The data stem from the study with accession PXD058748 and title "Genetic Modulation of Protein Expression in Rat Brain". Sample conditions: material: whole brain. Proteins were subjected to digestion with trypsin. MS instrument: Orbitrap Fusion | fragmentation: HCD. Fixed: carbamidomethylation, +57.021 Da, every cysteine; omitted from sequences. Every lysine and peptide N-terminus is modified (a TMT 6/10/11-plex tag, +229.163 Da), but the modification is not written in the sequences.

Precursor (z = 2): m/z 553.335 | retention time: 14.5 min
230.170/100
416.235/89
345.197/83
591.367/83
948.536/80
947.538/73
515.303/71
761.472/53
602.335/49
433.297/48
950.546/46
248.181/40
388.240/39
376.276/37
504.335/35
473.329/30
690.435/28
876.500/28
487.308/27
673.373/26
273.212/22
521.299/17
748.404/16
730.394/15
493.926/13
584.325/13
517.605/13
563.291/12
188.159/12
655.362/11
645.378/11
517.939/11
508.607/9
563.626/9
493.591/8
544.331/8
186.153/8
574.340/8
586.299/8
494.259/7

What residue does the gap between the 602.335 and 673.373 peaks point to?
The difference is 71.038, which corresponds to alanine (A), residue mass 71.037.

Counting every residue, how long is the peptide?
7 residues.

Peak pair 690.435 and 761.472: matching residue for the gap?
The spacing of 71.037 matches alanine (A), whose residue mass is 71.037.

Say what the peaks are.
230.170 (intact tag), 345.197 (b1), 376.276 (y1), 388.240 (a2), 416.235 (b2), 433.297 (y2), 487.308 (a3), 504.335 (y3), 515.303 (b3), 544.331 (parent-H2O^2+), 574.340 (y4-NH3), 584.325 (b4-H2O), 591.367 (y4), 602.335 (b4), 645.378 (a5), 655.362 (b5-H2O), 673.373 (b5), 690.435 (y5), 730.394 (b6), 761.472 (y6)

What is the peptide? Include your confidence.
DAVSAGK
Certainty: secure